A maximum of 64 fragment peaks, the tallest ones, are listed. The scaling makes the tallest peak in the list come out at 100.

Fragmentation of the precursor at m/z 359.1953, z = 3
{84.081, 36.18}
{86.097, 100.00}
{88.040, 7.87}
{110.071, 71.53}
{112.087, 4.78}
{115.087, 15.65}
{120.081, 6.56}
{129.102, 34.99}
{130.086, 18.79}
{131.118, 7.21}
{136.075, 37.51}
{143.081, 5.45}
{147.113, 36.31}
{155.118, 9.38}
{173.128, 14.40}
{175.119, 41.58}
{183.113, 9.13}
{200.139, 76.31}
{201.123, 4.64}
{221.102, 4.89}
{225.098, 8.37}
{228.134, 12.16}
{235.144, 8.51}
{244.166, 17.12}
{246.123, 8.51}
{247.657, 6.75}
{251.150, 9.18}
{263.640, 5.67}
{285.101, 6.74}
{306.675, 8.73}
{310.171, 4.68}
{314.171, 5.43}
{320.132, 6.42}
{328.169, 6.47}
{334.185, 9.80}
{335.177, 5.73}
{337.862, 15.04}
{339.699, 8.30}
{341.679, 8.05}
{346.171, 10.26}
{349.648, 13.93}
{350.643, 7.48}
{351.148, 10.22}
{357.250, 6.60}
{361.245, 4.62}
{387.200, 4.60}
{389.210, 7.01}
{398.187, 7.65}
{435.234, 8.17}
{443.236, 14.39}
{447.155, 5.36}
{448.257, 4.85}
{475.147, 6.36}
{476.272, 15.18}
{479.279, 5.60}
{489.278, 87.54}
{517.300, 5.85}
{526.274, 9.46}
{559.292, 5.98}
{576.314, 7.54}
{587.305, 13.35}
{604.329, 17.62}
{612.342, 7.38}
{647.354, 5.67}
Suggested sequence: HM[Oxidation]LPSHLPK - 99%
Mass error: -0.3 ppm
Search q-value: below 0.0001
Neutral mass: 1074.564 Da
Order not fixed by the main ion series: H1-M2, P4-S5
Fragment ions: {"147.113": "y(1)", "244.166": "y(2)", "357.250": "y(3)", "247.657": "y(4)++", "339.699": "y(6)++", "285.101": "b(2)", "398.187": "b(3)", "129.102": "y(1)-H2O", "130.086": "y(1)-NH3", "221.102": "b(2)-CH4SO", "334.185": "b(3)-CH4SO", "337.862": "precursor-CH4SO+++", "435.234": "int. LPSH", "84.081": "Imm-K-NH3", "86.097": "Imm-L/I", "110.071": "Imm-H"}

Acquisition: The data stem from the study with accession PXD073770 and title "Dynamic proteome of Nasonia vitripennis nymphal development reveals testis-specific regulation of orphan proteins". The origin of the sample is Nasonia vitripennis. Protein digestion was performed with trypsin. The mass spectrometer was Q Exactive HF.